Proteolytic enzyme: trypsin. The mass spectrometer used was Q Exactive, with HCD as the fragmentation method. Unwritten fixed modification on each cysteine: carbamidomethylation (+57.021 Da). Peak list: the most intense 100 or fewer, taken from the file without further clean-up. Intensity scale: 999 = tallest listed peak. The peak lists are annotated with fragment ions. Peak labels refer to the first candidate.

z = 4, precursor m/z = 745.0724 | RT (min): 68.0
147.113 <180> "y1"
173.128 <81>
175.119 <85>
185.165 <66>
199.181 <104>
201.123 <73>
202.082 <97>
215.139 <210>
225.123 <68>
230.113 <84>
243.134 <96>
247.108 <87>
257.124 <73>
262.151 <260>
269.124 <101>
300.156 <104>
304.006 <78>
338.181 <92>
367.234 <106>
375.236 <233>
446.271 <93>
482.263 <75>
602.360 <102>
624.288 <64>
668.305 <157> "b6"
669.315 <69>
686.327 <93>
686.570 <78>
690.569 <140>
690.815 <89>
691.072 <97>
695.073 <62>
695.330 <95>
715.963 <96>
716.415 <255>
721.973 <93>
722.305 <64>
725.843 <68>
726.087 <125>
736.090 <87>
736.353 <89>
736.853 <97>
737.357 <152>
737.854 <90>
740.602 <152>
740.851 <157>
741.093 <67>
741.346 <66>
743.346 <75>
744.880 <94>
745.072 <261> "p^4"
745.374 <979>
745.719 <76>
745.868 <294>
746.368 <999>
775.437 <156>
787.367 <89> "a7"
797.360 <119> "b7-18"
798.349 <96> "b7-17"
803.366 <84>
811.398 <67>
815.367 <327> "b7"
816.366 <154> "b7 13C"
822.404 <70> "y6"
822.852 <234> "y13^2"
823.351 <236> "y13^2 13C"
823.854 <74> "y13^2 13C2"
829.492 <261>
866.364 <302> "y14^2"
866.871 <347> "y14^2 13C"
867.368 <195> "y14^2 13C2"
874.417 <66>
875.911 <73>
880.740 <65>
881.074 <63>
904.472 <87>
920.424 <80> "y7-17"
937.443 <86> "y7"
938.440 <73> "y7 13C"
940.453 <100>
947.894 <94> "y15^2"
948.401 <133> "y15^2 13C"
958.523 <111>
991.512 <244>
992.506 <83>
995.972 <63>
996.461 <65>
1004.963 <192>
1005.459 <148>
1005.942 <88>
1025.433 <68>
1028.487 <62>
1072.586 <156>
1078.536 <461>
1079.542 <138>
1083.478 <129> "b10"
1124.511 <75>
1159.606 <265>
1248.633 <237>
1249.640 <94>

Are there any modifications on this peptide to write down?
No, none.

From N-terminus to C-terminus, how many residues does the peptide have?
Length: 25 residues.

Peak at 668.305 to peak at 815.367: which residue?
A difference of 147.062 is observed; it matches phenylalanine (F), residue mass 147.068.

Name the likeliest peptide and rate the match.
NVHTTDFPGNYSGYDDAWDQDRFEK
Est. probability: 99%
Looks chimeric with: EIGLSSETEVALSR, charge 2, m/z 745.89; its peaks: 175.119 -> y1, 243.134 -> b2, 262.151 -> y2, 300.156 -> b3, 375.236 -> y3, 446.271 -> y4, 904.472 -> y8, 1078.536 -> y10, 1248.633 -> y12